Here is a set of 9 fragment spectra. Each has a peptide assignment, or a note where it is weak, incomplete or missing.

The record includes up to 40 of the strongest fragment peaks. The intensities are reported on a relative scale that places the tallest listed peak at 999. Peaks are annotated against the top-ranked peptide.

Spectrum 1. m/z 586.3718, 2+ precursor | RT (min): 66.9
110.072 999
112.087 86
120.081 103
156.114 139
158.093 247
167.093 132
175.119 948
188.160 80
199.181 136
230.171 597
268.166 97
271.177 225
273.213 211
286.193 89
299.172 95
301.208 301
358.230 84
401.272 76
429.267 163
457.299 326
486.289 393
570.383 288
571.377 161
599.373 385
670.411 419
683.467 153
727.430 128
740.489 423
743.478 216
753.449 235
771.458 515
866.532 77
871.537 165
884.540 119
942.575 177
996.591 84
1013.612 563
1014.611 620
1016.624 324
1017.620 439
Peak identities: 175.119 y1, 230.171 tag ion, 771.458 b6, 670.411 b5, 486.289 b3, 599.373 b4, 301.208 b1, 158.093 y1-17, 753.449 b6-18, 271.177 y2-17, 743.478 y7, 273.213 a1, 871.537 y8, 429.267 b2, 571.377 a4, 884.540 b7, 299.172 QGI internal, 112.087 Imm-R-17, 866.532 b7-18, 401.272 a2
Candidates:
  (+229.16)-AQGIATLLR (firm)
Residues whose order the peaks leave open: none

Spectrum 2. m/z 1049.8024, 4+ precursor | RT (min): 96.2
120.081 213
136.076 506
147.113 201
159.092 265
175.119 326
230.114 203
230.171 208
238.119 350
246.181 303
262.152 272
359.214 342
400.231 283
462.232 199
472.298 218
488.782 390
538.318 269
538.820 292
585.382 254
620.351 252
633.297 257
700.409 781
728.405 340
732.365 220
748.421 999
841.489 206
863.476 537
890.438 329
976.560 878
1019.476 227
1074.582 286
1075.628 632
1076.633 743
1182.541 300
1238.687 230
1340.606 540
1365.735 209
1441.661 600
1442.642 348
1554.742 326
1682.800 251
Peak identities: 748.421 b5, 728.405 y7, 175.119 y1, 1074.582 b9, 400.231 y3, 159.092 Imm-W, 120.081 Imm-F, 230.171 tag ion, 841.489 y8, 230.114 GTA internal
Candidates:
  (+229.16)-QVSGFPGTAIQWGAIGDTGLVLENLGDNDTVIGGTLPQR (tentative)

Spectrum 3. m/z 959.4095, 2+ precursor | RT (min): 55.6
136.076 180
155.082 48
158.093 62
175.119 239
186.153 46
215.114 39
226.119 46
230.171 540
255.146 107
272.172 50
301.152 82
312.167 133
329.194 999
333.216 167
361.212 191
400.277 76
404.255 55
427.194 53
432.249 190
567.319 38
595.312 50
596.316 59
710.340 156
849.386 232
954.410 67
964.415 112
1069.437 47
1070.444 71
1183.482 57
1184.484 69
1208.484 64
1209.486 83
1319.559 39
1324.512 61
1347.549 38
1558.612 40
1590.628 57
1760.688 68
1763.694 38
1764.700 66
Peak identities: 329.194 y3, 230.171 tag ion, 175.119 y1, 849.386 y8, 361.212 b1, 432.249 b2, 136.076 Imm-Y, 333.216 a1, 710.340 b4, 312.167 y3-17, 964.415 y9, 255.146 y2-17, 1209.486 y11 isotope, 1184.484 b9 isotope, 954.410 b6, 1208.484 y11, 158.093 y1-17, 1183.482 b9, 404.255 a2, 427.194 y4-17, 595.312 b3, 272.172 y2, 155.082 GP internal, 1069.437 b7, 567.319 a3
Candidates:
  (+229.16)-MAYDEDDGGYQDGPR (firm)
Residues whose order the peaks leave open: E5-D6, Y10-D12

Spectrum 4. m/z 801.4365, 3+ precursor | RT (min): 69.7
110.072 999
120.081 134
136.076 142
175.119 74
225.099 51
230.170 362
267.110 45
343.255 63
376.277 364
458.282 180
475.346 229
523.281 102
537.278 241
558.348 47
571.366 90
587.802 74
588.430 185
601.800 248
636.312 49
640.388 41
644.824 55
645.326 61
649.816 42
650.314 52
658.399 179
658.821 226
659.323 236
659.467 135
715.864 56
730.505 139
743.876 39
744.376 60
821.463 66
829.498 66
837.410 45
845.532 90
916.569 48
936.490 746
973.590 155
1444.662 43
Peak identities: 110.072 Imm-H, 936.490 b6, 376.277 y1, 230.170 tag ion, 601.800 b8^2, 537.278 b7^2, 659.323 b9^2 isotope, 475.346 y2, 658.821 b9^2, 588.430 y3, 458.282 b2, 658.399 b4, 973.590 y8, 136.076 Imm-Y, 730.505 y5, 659.467 y4, 571.366 b3, 845.532 y6, 821.463 b5, 343.255 b1, 744.376 b11^2 isotope, 650.314 b9-17^2, 916.569 y7, 267.110 HE internal, 649.816 b9-18^2, 640.388 b4-18, 743.876 b11^2
Candidates:
  (+229.16)-IDLSYDHENLGADAALVK(+229.16) (firm)
Residues whose order the peaks leave open: none

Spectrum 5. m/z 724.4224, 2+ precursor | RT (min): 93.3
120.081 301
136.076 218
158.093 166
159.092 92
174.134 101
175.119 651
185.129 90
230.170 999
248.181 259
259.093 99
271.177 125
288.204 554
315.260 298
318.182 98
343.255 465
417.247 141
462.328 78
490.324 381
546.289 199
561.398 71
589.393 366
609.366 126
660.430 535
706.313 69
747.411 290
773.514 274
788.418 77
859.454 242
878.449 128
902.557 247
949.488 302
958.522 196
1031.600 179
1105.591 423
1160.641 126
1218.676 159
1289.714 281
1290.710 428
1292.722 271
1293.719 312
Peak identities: 230.170 tag ion, 175.119 y1, 288.204 y2, 660.430 b4, 343.255 b1, 1105.591 y9, 490.324 b2, 589.393 b3, 120.081 Imm-F, 315.260 a1, 773.514 b5, 902.557 b6, 859.454 y7, 546.289 y4, 958.522 y8, 1031.600 b7, 158.093 y1-17, 417.247 y3, 1160.641 b8, 271.177 y2-17, 259.093 EE internal, 318.182 FVA internal, 185.129 AL internal, 462.328 a2, 788.418 y6, 561.398 a3
Candidates:
  (+229.16)-LFVALEEELR (firm)
Residues whose order the peaks leave open: none

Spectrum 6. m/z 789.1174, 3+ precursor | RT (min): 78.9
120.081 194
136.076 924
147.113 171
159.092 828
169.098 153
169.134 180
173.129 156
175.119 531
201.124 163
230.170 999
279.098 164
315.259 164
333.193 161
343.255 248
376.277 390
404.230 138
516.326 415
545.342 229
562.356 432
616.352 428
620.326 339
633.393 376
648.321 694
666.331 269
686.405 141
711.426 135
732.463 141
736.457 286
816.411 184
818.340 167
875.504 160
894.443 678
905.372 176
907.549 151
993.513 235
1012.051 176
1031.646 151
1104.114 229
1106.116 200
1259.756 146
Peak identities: 230.170 tag ion, 136.076 Imm-Y, 894.443 b6, 175.119 y1, 616.352 b4, 516.326 y7^2, 736.457 y11^2, 343.255 b1, 993.513 b7, 545.342 y5, 1012.051 y16^2, 315.259 a1, 875.504 y13^2, 1031.646 y7, 1259.756 y9
Candidates:
  (+229.16)-ISADYDVLLDK(+229.16)EGISLR (firm)
Residues whose order the peaks leave open: S2-D4, Y5-D6, L9-D10, K11-E12, G13-L16

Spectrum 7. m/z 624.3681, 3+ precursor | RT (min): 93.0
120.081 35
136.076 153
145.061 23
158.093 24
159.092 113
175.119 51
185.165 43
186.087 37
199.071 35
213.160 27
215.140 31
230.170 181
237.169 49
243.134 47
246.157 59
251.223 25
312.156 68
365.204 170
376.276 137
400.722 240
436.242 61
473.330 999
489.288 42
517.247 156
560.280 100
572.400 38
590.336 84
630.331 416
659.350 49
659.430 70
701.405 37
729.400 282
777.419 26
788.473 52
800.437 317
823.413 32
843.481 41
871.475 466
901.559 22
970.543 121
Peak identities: 473.330 y2, 871.475 b7, 630.331 b4, 800.437 b6, 729.400 b5, 230.170 tag ion, 517.247 b3, 376.276 y1, 970.543 b8, 659.430 y4, 788.473 y5, 237.169 y2^2, 243.134 LE internal, 185.165 LV-28 internal, 843.481 a7, 572.400 y3, 701.405 a5, 215.140 LE-28 internal, 213.160 LV internal, 901.559 y6
Candidates:
  (+229.16)-GDDLVAAVLESVPK(+229.16) (firm)
Residues whose order the peaks leave open: G1-D3

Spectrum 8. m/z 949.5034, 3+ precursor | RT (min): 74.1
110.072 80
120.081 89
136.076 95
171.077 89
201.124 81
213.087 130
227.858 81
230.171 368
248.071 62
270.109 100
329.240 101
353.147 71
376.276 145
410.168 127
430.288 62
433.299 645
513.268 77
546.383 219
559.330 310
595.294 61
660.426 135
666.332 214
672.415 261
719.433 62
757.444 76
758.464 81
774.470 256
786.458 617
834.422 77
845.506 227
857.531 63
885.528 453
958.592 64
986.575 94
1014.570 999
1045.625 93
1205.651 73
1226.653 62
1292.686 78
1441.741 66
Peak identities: 1014.570 b7, 433.299 y2, 786.458 b5, 885.528 b6, 230.171 tag ion, 559.330 b3, 672.415 b4, 774.470 y5, 845.506 y6, 546.383 y3, 376.276 y1, 660.426 y4, 213.087 PD internal, 329.240 b1, 270.109 PDG internal, 986.575 a7, 1045.625 y8, 758.464 a5, 201.124 LS internal, 1292.686 y10, 757.444 y5-17, 1205.651 y9, 1441.741 b12, 958.592 y7, 857.531 a6, 248.071 SC(+57.02) internal, 1226.653 b9, 430.288 b2
Candidates:
  (+229.16)-VTELNVEPDGTGLSC(+57.02)SLANNIGK(+229.16) (firm)
Residues whose order the peaks leave open: P8-D9, G10-G12

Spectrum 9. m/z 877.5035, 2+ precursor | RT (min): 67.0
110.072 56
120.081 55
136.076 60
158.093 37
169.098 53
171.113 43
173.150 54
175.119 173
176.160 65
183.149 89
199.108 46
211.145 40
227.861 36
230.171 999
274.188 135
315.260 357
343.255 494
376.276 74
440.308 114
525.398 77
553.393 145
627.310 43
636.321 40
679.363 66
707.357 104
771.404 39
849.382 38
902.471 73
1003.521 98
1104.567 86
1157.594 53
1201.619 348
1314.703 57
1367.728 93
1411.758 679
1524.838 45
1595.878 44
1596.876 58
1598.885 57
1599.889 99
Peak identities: 230.171 tag ion, 1411.758 y14, 343.255 b1, 315.260 a1, 1201.619 y12, 175.119 y1, 553.393 b3, 274.188 y2, 440.308 b2, 1003.521 y10, 183.149 PL-28 internal, 1104.567 y11, 525.398 a3, 902.471 y9, 1314.703 y13, 199.108 PT internal, 171.113 PT-28 internal, 211.145 PL internal, 771.404 y7-17, 158.093 y1-17
Candidates:
  (+229.16)-LPLPTTGGNVTAEVR (firm)
Residues whose order the peaks leave open: G7-E13

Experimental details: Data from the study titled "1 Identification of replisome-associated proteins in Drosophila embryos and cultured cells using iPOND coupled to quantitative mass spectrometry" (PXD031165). Sample species: Drosophila melanogaster. EdU pulse (about 10 min) or thymidine chase (30 min), formaldehyde fixation, click biotinylation, streptavidin capture; trypsin digestion, TMT10plex labelling, MudPIT LC-MS/MS on Exploris 480 (embryos) or Q Exactive HF (S2 cells), Proteome Discoverer search results. The proteins were cleaved with trypsin. Fragmentation | HCD.